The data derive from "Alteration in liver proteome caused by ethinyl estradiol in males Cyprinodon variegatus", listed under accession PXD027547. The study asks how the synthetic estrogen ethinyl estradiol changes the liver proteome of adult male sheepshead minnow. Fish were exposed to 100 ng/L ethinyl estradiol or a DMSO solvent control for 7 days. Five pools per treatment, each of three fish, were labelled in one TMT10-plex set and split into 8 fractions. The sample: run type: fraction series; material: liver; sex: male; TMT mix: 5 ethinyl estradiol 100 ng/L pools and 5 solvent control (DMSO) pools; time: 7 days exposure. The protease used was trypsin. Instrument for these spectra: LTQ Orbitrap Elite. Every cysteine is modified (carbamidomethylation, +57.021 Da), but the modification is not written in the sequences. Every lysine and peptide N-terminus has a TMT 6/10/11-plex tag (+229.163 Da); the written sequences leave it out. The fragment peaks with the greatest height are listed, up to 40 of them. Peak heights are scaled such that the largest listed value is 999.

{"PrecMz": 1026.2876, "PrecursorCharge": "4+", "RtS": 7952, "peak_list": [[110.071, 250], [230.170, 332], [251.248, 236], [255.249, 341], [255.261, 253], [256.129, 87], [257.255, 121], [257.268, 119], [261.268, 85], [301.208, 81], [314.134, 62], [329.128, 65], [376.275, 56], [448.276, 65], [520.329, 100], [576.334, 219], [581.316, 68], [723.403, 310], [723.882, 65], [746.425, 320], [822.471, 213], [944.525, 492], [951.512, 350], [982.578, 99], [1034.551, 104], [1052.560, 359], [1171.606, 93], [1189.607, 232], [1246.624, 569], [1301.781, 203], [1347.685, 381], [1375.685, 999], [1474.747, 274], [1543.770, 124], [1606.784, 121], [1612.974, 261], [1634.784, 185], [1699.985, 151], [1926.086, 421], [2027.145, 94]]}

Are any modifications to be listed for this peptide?
Nope.

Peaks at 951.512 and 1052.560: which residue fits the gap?
Peak-to-peak difference 101.048; matches threonine (T), residue mass 101.048.

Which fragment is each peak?
- 110.07: Imm-H
- 230.17: tag ion
- 256.13: internal PAS
- 301.21: b1
- 314.13: internal PES
- 329.13: internal CPA
- 376.28: y1
- 448.28: b2
- 520.33: y3
- 576.33: b3
- 723.40: b4
- 746.43: y5
- 822.47: b5
- 944.53: y7
- 951.51: b6
- 1034.55: b7-H2O
- 1052.56: b7
- 1171.61: b8-H2O
- 1301.78: y8
- 1347.69: a10
- 1375.69: b10
- 1474.75: b11
- 1606.78: a12
- 1612.97: y11
- 1634.78: b12
- 1699.99: y12
- 1926.09: y14
- 2027.15: y15

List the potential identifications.
AFQFVETHGEVCPASWTPESPTIKPTPEGSK
Assignment confidence: near certain
Close rivals: nothing close

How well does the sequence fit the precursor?
theoretical_mz=1026.2854; error=+2.1 ppm.